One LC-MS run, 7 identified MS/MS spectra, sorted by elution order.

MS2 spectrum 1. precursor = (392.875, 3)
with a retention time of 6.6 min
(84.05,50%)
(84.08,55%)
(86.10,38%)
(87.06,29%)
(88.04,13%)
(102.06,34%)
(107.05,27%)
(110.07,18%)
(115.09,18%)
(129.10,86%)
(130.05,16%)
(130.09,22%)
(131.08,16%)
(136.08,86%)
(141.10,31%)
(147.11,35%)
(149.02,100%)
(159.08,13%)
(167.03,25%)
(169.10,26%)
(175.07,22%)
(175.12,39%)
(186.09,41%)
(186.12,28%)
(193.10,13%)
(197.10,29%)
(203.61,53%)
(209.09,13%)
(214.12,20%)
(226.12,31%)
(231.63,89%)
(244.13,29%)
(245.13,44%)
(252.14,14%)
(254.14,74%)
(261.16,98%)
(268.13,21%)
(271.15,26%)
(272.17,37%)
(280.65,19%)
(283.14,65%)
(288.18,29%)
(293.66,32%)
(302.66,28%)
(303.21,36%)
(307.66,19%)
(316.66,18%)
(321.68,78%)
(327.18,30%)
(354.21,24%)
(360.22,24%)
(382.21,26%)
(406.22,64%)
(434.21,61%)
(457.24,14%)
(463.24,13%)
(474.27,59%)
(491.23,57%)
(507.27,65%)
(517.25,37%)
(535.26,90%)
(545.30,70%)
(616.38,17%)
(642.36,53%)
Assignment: GRGYTPANVNK
Posterior probability: 99%
Mods: none | Molecular formula: C50H81N17O16 | Backbone bonds with an ion: 8 of 10 | Species: Myxococcus xanthus
Labelled peaks: 84.08 = imm K-NH3, 87.06 = imm N, 129.10 = y1-H2O, 130.09 = y1-NH3, 131.08 = y2 2+, 136.08 = imm Y, 147.11 = y1, 197.10 = b2-NH3, 244.13 = y2-NH3, 261.16 = y2, 268.13 = b5 2+, 271.15 = b3, 283.14 = internal PAN, 307.66 = b6-H2O 2+, 316.66 = b6 2+, 321.68 = y6 2+, 360.22 = y3, 382.21 = internal PANV, 406.22 = a4, 434.21 = b4, 457.24 = y4-NH3, 474.27 = y4, 507.27 = a5, 517.25 = b5-H2O, 535.26 = b5, 545.30 = y5, 642.36 = y6

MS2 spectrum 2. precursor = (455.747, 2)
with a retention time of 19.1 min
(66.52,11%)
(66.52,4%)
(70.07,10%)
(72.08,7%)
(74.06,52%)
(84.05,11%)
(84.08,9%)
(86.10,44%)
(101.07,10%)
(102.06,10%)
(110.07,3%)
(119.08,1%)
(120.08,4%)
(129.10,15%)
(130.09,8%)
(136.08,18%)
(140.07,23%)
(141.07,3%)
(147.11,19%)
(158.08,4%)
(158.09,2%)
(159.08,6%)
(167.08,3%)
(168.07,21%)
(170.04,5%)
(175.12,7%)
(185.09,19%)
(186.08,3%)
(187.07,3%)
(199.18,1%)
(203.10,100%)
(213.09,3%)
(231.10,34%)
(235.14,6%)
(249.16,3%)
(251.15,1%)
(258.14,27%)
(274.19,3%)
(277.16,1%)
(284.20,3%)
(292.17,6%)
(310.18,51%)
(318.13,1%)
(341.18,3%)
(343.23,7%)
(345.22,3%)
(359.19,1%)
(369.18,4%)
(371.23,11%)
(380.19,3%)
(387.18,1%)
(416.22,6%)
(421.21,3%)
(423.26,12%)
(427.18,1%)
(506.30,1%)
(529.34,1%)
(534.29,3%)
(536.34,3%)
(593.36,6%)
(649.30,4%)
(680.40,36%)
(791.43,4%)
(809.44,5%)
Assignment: TESGLIYK
Posterior probability: 99%
Mods: none | Molecular formula: C41H67N9O14 | Backbone bonds with an ion: 7 of 7 | Species: Myxococcus xanthus
Labelled peaks: 74.06 = a1, 84.05 = imm E-H2O, 84.08 = imm K-NH3, 86.10 = imm L/I, 102.06 = imm E, 129.10 = y1-H2O, 130.09 = y1-NH3, 136.08 = imm Y, 147.11 = y1, 203.10 = a2, 213.09 = b2-H2O, 231.10 = b2, 249.16 = internal IY-CO, 258.14 = internal SGL, 277.16 = internal IY, 284.20 = internal GLI, 292.17 = y2-H2O, 310.18 = y2, 318.13 = b3, 371.23 = internal SGLI, 387.18 = internal ESGL, 423.26 = y3, 536.34 = y4, 593.36 = y5, 680.40 = y6, 791.43 = y7-H2O, 809.44 = y7

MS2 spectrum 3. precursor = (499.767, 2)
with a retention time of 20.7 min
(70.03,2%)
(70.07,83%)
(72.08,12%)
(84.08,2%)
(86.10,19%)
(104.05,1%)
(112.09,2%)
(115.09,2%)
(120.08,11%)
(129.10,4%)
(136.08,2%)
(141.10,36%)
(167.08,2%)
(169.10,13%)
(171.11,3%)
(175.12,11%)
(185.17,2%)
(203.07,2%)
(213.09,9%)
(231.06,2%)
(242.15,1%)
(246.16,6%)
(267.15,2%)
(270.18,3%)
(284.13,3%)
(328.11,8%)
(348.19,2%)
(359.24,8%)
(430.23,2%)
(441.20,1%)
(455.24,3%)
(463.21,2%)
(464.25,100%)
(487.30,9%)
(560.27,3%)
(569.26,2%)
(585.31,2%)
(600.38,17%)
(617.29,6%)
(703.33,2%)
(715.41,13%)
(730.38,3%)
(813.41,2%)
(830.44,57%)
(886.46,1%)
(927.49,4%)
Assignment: APGVAEDIAR
Posterior probability: 98%
Mods: none | Molecular formula: C42H71N13O15 | Backbone bonds with an ion: 5 of 9 | Species: Myxococcus xanthus
Labelled peaks: 70.07 = imm P, 72.08 = imm V, 86.10 = imm L/I, 112.09 = imm R-NH3, 141.10 = a2, 169.10 = b2, 171.11 = internal VA, 175.12 = y1, 246.16 = y2, 359.24 = y3, 455.24 = y9-H2O 2+, 464.25 = y9 2+, 569.26 = internal PGVAED, 813.41 = y8-NH3, 830.44 = y8, 927.49 = y9

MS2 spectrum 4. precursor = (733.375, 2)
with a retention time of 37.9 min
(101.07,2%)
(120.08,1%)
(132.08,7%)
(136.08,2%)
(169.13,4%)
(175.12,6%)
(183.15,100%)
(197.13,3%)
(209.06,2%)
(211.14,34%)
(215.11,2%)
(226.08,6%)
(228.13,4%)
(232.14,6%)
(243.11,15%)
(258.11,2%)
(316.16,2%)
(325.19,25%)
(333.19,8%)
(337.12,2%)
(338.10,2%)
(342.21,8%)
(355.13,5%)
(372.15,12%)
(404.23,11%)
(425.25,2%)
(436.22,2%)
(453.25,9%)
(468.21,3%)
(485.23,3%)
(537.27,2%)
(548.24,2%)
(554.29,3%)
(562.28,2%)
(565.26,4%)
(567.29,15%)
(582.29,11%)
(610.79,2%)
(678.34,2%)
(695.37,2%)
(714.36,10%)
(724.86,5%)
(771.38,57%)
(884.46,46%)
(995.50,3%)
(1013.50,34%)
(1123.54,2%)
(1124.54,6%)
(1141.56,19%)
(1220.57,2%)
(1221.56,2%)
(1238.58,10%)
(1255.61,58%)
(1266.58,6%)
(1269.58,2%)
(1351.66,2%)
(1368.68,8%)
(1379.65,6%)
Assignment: PINQELGFYATGR
Posterior probability: 99%
Mods: none | Molecular formula: C66H100N18O20 | Backbone bonds with an ion: 12 of 12 | Species: Myxococcus xanthus
Labelled peaks: 101.07 = imm Q, 120.08 = imm F, 136.08 = imm Y, 175.12 = y1, 183.15 = a2, 211.14 = b2, 215.11 = y2-NH3, 228.13 = internal IN, 232.14 = y2, 243.11 = internal NQ, 258.11 = internal QE, 316.16 = y3-NH3, 325.19 = b3, 333.19 = y3, 372.15 = internal NQE, 404.23 = y4, 425.25 = a4, 436.22 = b4-NH3, 453.25 = b4, 485.23 = internal INQE, 554.29 = a5, 562.28 = y10-H2O 2+, 565.26 = b5-NH3, 567.29 = y5, 582.29 = b5, 678.34 = b6-NH3, 695.37 = b6, 714.36 = y6, 724.86 = precursor-NH3 2+, 771.38 = y7, 884.46 = y8, 995.50 = y9-H2O, 1013.50 = y9, 1123.54 = y10-H2O, 1124.54 = y10-NH3, 1141.56 = y10, 1238.58 = y11-NH3, 1255.61 = y11, 1351.66 = y12-NH3, 1368.68 = y12

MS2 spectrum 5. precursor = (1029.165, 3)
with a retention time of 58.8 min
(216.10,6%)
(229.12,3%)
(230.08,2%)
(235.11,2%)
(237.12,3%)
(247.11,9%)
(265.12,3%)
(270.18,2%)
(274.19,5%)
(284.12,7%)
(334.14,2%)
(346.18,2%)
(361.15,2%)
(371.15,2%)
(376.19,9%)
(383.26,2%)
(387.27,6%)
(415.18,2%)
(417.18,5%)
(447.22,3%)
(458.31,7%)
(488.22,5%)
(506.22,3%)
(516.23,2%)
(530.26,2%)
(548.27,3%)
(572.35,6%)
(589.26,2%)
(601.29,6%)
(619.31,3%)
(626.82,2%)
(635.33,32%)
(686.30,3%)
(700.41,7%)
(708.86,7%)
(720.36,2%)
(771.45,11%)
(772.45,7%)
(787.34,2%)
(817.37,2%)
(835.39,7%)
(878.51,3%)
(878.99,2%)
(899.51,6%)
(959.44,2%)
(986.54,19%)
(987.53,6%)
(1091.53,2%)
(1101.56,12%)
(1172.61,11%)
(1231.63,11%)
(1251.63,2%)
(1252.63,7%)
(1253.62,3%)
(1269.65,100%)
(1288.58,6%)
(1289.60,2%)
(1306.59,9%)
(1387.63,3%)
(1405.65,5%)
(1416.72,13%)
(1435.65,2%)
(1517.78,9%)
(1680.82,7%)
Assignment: IDFATATDLDADGVYTFPADSQAQNALVR
Posterior probability: 99%
Mods: none | Molecular formula: C135H205N35O48 | Backbone bonds with an ion: 22 of 28 | Species: Myxococcus xanthus
Labelled peaks: 216.10 = internal SQ, 229.12 = b2, 237.12 = internal YT-CO, 247.11 = internal YT-H2O, 265.12 = internal YT, 274.19 = y2, 284.12 = internal PAD, 334.14 = internal DFA, 346.18 = internal TFP, 371.15 = internal PADS, 376.19 = b3, 387.27 = y3, 415.18 = internal DLDA, 447.22 = b4, 458.31 = y4, 530.26 = b5-H2O, 548.27 = b5, 572.35 = y5, 601.29 = b6-H2O, 619.31 = b6, 626.82 = y12-NH3 2+, 635.33 = y12 2+, 700.41 = y6, 708.86 = y13 2+, 720.36 = b7, 771.45 = y7, 817.37 = b8-H2O, 835.39 = b8, 899.51 = y8, 986.54 = y9, 1101.56 = y10, 1172.61 = y11, 1251.63 = y12-H2O, 1252.63 = y12-NH3, 1269.65 = y12, 1288.58 = b13-H2O, 1306.59 = b13, 1387.63 = b14-H2O, 1405.65 = b14, 1416.72 = y13, 1517.78 = y14, 1680.82 = y15

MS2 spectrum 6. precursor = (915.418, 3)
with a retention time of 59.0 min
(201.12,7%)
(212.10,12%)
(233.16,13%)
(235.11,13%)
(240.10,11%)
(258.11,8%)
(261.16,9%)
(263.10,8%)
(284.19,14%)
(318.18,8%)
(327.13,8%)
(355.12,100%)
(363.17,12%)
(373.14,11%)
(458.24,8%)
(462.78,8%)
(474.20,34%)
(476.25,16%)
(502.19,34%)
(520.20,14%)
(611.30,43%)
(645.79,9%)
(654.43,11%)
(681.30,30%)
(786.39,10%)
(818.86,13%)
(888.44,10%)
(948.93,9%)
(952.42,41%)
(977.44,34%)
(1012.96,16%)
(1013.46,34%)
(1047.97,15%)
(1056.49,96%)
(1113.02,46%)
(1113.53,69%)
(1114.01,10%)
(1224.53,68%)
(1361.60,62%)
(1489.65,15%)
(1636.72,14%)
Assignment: EGADFLSAGFIFQHGNTPEDYAMAR
Posterior probability: 99%
Mods: none | Molecular formula: C122H174N32O39S | Backbone bonds with an ion: 13 of 24 | Species: Myxococcus xanthus
Labelled peaks: 201.12 = internal LS, 233.16 = internal FL-CO, 235.11 = internal YA, 240.10 = b3-H2O, 258.11 = b3, 261.16 = internal FL, 263.10 = internal DF, 318.18 = internal GFI, 355.12 = b4-H2O, 363.17 = internal SAGF, 373.14 = b4, 502.19 = b5-H2O, 520.20 = b5, 611.30 = y5, 681.30 = y12 2+, 818.86 = y14 2+, 948.93 = y16 2+, 952.42 = y8, 977.44 = y17 2+, 1012.96 = y18 2+, 1013.46 = y18 2+ isotope, 1047.97 = y19-NH3 2+, 1056.49 = y19 2+, 1113.02 = y20 2+, 1113.53 = y20 2+ isotope, 1224.53 = y11, 1361.60 = y12, 1489.65 = y13, 1636.72 = y14

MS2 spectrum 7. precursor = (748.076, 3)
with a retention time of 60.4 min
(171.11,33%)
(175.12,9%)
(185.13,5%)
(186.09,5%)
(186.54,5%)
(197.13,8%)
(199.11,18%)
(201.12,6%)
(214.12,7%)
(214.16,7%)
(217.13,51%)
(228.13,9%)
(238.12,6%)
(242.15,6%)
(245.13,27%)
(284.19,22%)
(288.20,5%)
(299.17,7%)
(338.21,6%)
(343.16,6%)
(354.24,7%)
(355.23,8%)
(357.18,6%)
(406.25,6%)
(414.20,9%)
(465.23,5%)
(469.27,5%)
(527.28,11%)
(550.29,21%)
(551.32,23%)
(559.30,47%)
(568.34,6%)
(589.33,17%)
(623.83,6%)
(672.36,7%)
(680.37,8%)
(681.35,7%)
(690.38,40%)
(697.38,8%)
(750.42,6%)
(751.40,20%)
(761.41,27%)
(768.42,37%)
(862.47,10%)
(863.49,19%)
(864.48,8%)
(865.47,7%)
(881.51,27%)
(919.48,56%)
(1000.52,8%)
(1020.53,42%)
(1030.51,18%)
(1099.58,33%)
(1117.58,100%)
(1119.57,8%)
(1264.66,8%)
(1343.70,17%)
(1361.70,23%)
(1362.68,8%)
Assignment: QLINVEALPFPTGTATAETIR
Posterior probability: 99%
Mods: none | Molecular formula: C100H164N26O32 | Backbone bonds with an ion: 17 of 20 | Species: Myxococcus xanthus
Labelled peaks: 171.11 = internal PT-CO, 175.12 = y1, 185.13 = internal AL, 199.11 = internal PT, 214.12 = internal NV, 214.16 = a2, 217.13 = internal PF-CO, 228.13 = internal IN, 242.15 = b2, 245.13 = internal PF, 288.20 = y2, 338.21 = b3-NH3, 343.16 = internal NVE, 355.23 = b3, 357.18 = internal PTGT, 414.20 = internal NVEA, 469.27 = b4, 550.29 = y11-H2O 2+, 551.32 = b5-NH3, 559.30 = y11 2+, 568.34 = b5, 589.33 = y5, 623.83 = y12-H2O 2+, 672.36 = y6-H2O, 680.37 = b6-NH3, 681.35 = y13 2+, 690.38 = y6, 697.38 = b6, 750.42 = b7-H2O, 751.40 = b7-NH3, 761.41 = y7, 768.42 = b7, 862.47 = y8, 863.49 = b8-H2O, 864.48 = b8-NH3, 881.51 = b8, 919.48 = y9, 1020.53 = y10, 1099.58 = y11-H2O, 1117.58 = y11, 1264.66 = y12, 1343.70 = y13-H2O, 1361.70 = y13

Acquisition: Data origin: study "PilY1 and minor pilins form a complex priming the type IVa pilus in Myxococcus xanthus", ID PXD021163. Taxonomy: Myxococcus xanthus DK 1622. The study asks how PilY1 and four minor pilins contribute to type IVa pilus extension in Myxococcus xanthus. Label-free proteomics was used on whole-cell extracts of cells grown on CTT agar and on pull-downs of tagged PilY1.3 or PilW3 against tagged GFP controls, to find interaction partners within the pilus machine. The sample: strain: DK1622 derivative. The digestion used trypsin. Instrument for these spectra: Q Exactive.